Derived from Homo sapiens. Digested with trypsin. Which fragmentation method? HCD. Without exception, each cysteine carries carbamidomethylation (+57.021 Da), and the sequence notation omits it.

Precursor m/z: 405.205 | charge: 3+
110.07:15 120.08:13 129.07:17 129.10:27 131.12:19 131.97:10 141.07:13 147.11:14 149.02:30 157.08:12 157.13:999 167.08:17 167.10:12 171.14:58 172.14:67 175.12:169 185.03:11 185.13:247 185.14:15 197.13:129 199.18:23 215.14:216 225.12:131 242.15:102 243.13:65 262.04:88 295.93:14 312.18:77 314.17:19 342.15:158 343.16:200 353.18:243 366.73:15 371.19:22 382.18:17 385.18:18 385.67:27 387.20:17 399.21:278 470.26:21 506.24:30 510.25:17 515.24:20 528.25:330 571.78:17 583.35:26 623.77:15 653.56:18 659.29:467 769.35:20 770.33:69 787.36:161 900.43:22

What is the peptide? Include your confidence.
ALELQMESHR
Assignment confidence: almost certain, 99%
Competing matches: -

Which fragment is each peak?
110.07 is H immonium, 157.13 is a2, 175.12 is y1, 185.13 is b2, 215.14 is internal LE-CO, 225.12 is internal LE-H2O, 242.15 is internal LQ, 243.13 is internal LE, 312.18 is y2, 314.17 is b3, 353.18 is internal ELQ-H2O, 371.19 is internal ELQ, 382.18 is y3-NH3, 385.18 is y6-H2O^2, 385.67 is y6-NH3^2, 399.21 is y3, 506.24 is y8-H2O^2, 510.25 is y4-H2O, 515.24 is y8^2, 528.25 is y4, 571.78 is y9^2, 659.29 is y5, 770.33 is y6-NH3, 787.36 is y6, 900.43 is y7

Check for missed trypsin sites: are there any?
There are none.